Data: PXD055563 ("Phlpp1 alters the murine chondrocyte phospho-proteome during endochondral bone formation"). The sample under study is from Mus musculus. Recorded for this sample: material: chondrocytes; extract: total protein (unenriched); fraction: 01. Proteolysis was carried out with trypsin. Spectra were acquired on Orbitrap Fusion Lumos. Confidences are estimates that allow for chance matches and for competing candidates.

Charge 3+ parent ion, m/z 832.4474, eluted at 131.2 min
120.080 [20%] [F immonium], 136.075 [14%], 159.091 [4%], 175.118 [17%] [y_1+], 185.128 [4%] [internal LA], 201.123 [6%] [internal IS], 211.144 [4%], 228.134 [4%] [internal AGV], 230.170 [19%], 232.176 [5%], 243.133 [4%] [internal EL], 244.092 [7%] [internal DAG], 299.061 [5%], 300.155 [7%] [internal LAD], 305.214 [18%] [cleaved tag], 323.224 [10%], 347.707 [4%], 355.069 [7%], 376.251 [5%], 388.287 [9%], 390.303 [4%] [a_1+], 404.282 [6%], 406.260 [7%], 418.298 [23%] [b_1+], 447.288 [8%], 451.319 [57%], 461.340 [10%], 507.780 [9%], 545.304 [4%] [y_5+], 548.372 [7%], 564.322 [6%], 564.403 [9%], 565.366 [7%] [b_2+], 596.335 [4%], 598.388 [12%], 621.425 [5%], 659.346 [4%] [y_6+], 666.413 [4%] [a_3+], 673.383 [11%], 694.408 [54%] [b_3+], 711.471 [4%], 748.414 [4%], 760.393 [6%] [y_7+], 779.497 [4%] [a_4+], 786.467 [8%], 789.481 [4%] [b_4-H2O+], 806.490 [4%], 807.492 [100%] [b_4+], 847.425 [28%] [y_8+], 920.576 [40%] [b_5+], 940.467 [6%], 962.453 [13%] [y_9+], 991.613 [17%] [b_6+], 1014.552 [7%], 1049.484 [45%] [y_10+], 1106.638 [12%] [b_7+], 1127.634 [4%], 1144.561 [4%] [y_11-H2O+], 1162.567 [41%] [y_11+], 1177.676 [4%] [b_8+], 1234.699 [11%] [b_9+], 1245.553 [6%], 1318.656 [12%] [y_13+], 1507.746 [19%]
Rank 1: [+304.2071]-IFELLADAGVISDSTNGALER
Conf.: almost certain
Mods: a TMTpro tag on the N-terminus | Formula: C103[13C]7H180N26[15N]2O37 | Theoretical neutral mass: 2494.3240 Da | Explained intensity: 64% | Precursor neutral mass: 2494.320 Da